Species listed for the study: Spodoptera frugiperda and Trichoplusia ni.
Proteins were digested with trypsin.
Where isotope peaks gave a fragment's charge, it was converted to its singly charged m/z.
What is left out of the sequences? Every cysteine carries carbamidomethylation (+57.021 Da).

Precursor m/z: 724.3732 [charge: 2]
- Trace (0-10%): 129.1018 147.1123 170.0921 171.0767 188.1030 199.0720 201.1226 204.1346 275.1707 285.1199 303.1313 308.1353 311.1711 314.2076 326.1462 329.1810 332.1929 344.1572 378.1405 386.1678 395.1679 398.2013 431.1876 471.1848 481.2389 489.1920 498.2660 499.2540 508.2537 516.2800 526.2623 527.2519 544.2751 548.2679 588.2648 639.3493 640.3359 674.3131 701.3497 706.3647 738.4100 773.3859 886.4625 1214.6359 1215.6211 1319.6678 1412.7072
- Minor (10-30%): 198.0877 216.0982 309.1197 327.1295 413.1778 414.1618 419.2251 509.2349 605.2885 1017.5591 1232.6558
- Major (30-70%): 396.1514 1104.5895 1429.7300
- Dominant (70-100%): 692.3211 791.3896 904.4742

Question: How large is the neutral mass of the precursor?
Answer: 1446.732 Da, the result of (m/z minus 1.00728) times 2.

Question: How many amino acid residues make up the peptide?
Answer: Residues: 15.

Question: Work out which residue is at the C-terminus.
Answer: Lysine, K.

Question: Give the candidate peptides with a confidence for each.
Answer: QSQSIIVSGESGAGK, probability 99%

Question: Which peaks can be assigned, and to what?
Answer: y1-H2O at 129.10, y1 at 147.11, a2 at 188.10, b2-H2O at 198.09, b2-NH3 at 199.07, int SI at 201.12, y2 at 204.13, b2 at 216.10, y3 at 275.17, int SQS-H2O at 285.12, int SQS at 303.13, int QSI-H2O at 311.17, int SII at 314.21, b3-H2O at 326.15, b3-NH3 at 327.13, int QSI at 329.18, y4 at 332.19, b3 at 344.16, b4-H2O at 413.18, b4-NH3 at 414.16, y5 at 419.23, b4 at 431.19, a5 at 516.28, b5-H2O at 526.26, b5-NH3 at 527.25, b5 at 544.28, y6 at 548.27, y7-NH3 at 588.26, y7 at 605.29, b6-H2O at 639.35, b6-NH3 at 640.34, y8-H2O at 674.31, y8 at 692.32, b7-H2O at 738.41, y9-H2O at 773.39, y9 at 791.39, y10-H2O at 886.46, y10 at 904.47, y11 at 1017.56, y12 at 1104.59, y13-H2O at 1214.64, y13-NH3 at 1215.62, y13 at 1232.66

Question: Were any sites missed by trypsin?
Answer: Missed cleavages: none.

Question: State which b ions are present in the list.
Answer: b2, b3, b4 and b5.